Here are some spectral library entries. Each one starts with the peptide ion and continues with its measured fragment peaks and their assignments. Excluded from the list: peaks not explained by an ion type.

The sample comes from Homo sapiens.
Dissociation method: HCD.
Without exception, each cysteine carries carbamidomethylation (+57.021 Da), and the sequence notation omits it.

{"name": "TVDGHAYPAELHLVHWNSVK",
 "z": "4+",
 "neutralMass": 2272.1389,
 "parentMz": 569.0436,
 "msms": [[173.13, 999, "a2"], [110.07, 389, "imm(H)"], [765.42, 386, "y13^2+"], [381.15, 273, "internal DGHA"], [310.11, 271, "internal DGH"], [869.46, 267, "y7"], [770.40, 263, "y6"], [691.68, 233, "y18^3+"], [982.55, 189, "y8"], [634.33, 178, "y16^3+"], [201.12, 161, "b2"], [633.33, 146, "y5"], [1119.60, 143, "y9"], [560.31, 140, "y9^2+"], [136.08, 138, "imm(Y)"], [846.95, 130, "y14^2+"], [882.46, 126, "y15^2+"], [129.10, 121, "y1-H2O"], [147.11, 118, "y1"], [744.33, 100, "b7"], [298.14, 98, "b3-H2O"], [581.27, 95, "b6"], [447.25, 94, "y4"], [130.09, 85, "y1-NH3"], [616.85, 84, "y10^2+"], [548.28, 82, "internal PAELH"], [510.61, 80, "y13^3+"], [724.70, 76, "y19^3+"], [333.21, 75, "y3"], [661.37, 73, "internal PAELHL"], [681.37, 70, "y11^2+"], [716.89, 70, "y12^2+"], [251.15, 67, "internal LH"], [653.34, 59, "y17^3+"], [266.12, 53, "internal GHA"], [159.09, 48, "imm(W)"], [726.32, 48, "b7-H2O"], [350.22, 46, "internal HLV"], [169.10, 46, "internal PA"], [510.23, 46, "b5"], [756.41, 45, "y13-H2O^2+"], [246.18, 45, "y2"], [209.10, 44, "internal HA"], [195.09, 44, "internal GH"], [223.16, 40, "internal LH-CO"]]}
Reliability: 0.99

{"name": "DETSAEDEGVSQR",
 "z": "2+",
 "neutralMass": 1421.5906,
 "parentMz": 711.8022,
 "msms": [[245.08, 999, "b2"], [217.08, 726, "a2"], [390.21, 491, "y3"], [328.11, 289, "b3-H2O"], [415.15, 259, "b4-H2O"], [175.12, 248, "y1"], [346.12, 195, "b3"], [373.18, 94, "y3-NH3"], [303.18, 77, "y2"], [302.10, 60, "internal DEG"], [316.12, 51, "internal AED"], [158.09, 51, "y1-NH3"], [286.15, 51, "y2-NH3"], [227.07, 43, "b2-H2O"], [288.12, 42, "internal SAE"]]}
Reliability: 0.99